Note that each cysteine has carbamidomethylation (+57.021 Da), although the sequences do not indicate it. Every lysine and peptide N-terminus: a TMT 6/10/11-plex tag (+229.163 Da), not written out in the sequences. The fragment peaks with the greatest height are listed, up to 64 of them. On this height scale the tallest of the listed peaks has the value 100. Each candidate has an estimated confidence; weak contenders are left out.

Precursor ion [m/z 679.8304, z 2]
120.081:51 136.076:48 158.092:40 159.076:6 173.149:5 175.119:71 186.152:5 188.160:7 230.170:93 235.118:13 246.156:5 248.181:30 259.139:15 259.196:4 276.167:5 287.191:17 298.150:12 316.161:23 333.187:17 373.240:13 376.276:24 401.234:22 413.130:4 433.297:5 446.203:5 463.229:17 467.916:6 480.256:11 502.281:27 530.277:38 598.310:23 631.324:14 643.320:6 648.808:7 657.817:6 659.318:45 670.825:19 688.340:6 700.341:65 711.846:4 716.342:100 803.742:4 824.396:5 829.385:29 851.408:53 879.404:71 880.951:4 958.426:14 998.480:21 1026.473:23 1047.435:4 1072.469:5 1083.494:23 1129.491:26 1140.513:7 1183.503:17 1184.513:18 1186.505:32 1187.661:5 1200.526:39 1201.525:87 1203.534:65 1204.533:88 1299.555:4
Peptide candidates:
  GNEEGYFGTR - very high, 99%
Mods: only the fixed ones
Share of listed intensity explained: 64%
From protein: Fibulin-2 (FBLN2, P98095)
Residues: 1124-1133
Taxon: Homo sapiens
Precursor neutral mass: 1357.646 Da
Order not shown by the fragments: none
Interpreted peaks: 716.342 -> b5, 230.170 -> tag ion, 879.404 -> b6, 175.119 -> y1, 700.341 -> y6, 851.408 -> a6, 120.081 -> immonium F, 136.076 -> immonium Y, 659.318 -> b4, 158.092 -> y1-NH3, 530.277 -> b3, 829.385 -> y7, 502.281 -> a3, 1083.494 -> b8, 316.161 -> y3-NH3, 1026.473 -> b7, 401.234 -> b2, 998.480 -> a7, 670.825 -> p-H2O^2+, 463.229 -> y4-NH3, 333.187 -> y3, 287.191 -> b1, 259.139 -> y2-NH3, 958.426 -> y8, 631.324 -> a4, 373.240 -> a2, 480.256 -> y4, 643.320 -> y5, 159.076 -> int. GT, 1072.469 -> y9, 276.167 -> y2, 259.196 -> a1

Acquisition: The sample derives from Homo sapiens. The sample: material: lung tissue; clinical group: never-smoker lung adenocarcinoma without EGFR or ALK alteration; extract: tryptic peptides, high-pH reversed-phase fraction, global proteome; fraction: 2. Cleavage enzyme: trypsin. Instrument: Q Exactive; fragmentation: HCD.